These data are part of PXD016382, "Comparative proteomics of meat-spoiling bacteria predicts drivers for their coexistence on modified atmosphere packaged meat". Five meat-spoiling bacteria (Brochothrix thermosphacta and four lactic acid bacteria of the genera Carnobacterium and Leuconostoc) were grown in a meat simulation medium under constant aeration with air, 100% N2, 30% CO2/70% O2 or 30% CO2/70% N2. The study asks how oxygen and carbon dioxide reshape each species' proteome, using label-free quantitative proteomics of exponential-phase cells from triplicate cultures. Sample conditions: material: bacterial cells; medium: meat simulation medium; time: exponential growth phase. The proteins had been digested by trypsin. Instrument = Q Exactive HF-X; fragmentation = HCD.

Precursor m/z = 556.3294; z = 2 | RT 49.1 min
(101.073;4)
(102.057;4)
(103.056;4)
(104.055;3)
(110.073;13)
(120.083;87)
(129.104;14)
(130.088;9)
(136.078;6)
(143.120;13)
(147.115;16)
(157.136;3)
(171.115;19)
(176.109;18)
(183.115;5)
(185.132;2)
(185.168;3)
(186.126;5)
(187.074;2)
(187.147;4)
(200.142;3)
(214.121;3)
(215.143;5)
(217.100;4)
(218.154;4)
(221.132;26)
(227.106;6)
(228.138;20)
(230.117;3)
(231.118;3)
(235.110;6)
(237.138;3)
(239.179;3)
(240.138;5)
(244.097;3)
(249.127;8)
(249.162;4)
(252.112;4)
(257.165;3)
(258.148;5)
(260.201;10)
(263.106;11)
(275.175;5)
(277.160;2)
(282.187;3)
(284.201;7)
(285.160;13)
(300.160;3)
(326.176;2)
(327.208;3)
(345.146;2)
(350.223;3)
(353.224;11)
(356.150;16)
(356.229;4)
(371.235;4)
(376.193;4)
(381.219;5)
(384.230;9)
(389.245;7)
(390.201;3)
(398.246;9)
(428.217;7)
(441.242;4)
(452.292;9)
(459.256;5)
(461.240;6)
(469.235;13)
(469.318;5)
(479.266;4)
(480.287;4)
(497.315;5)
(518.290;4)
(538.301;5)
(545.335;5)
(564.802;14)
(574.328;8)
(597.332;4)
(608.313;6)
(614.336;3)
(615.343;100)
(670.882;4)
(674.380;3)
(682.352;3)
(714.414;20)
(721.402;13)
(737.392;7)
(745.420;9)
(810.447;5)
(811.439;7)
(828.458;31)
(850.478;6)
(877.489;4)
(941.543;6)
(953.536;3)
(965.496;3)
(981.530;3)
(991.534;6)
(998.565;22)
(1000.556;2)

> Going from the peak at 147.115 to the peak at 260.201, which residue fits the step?
Delta = 113.086; match: leucine or isoleucine (L/I) (residue mass 113.084).

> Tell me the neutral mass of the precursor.
Multiplying (m/z − 1.00728) by 2 gives a neutral mass of 1110.644 Da.

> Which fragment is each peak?
* 147.115 = y(1)
* 260.201 = y(2)
* 389.245 = y(3)
* 518.290 = y(4)
* 615.343 = y(5)
* 714.414 = y(6)
* 828.458 = y(7)
* 941.543 = y(8)
* 998.565 = y(9)
* 171.115 = b(2)
* 284.201 = b(3)
* 398.246 = b(4)
* 497.315 = b(5)
* 129.104 = y(1)-H2O
* 130.088 = y(1)-NH3
* 371.235 = y(3)-H2O
* 597.332 = y(5)-H2O
* 810.447 = y(7)-H2O
* 981.530 = y(9)-NH3
* 381.219 = b(4)-NH3
* 480.287 = b(5)-NH3
* 143.120 = a(2)
* 469.318 = a(5)
* 285.160 = internal GLN
* 326.176 = internal VPE
* 327.208 = internal LNV
* 356.150 = internal PEE
* 384.230 = internal GLNV
* 469.235 = internal PEEL
* 102.057 = imm. E

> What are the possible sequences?
- LGLNVPEELK [0.99]
Apparently also in the isolation window: FDLYLADQK [z=2] - b(2) 263.106, y(2) 275.175, b(3) 376.193, y(3) 390.201, y(4) 461.240, y(5) 574.328, y(6) 737.392, y(7) 850.478